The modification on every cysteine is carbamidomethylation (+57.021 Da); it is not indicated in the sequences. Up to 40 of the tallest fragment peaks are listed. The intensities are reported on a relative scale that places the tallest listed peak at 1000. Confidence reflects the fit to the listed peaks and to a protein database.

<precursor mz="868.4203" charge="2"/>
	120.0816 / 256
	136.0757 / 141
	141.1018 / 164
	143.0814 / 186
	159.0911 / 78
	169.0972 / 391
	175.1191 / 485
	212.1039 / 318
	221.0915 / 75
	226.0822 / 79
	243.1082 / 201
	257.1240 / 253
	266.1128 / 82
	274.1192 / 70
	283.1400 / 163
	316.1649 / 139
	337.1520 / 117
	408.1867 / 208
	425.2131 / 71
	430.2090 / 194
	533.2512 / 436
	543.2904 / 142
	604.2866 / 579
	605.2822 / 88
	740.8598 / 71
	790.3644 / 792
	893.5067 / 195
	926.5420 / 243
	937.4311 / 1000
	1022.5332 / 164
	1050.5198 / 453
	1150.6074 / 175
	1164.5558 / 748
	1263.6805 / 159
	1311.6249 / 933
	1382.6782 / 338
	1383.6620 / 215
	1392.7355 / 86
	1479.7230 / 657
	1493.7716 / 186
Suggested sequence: AANPAFNLFWAGWDR (confidence 0.99)
Precursor mass error: -0.4 ppm; Intensity explained: 80%; Cleavages seen: 11 of 14; Source protein: Protease 1 (P15636); Order taken from the database: G12-D14
Fragment ions: y1 at 175.1191, y4 at 533.2512, y5 at 604.2866, y6 at 790.3644, y7 at 937.4311, y8 at 1050.5198, y9 at 1164.5558, y10 at 1311.6249, y11 at 1382.6782, y12 at 1479.7230, b2 at 143.0814, b3 at 257.1240, b5 at 425.2131, b4-NH3 at 337.1520, b5-NH3 at 408.1867, int. PA-CO at 141.1018, int. PA at 169.0972, int. NP at 212.1039, int. ANP at 283.1400, int. PAF at 316.1649, int. NPAF at 430.2090, int. PAFNL at 543.2904, immonium F at 120.0816, immonium W at 159.0911

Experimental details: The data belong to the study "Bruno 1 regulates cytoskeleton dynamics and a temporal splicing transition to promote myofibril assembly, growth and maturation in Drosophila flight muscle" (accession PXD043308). Sample source (organism): Drosophila melanogaster. The enzyme used for digestion was trypsin. Fragmentation: HCD; instrument: Q Exactive HF.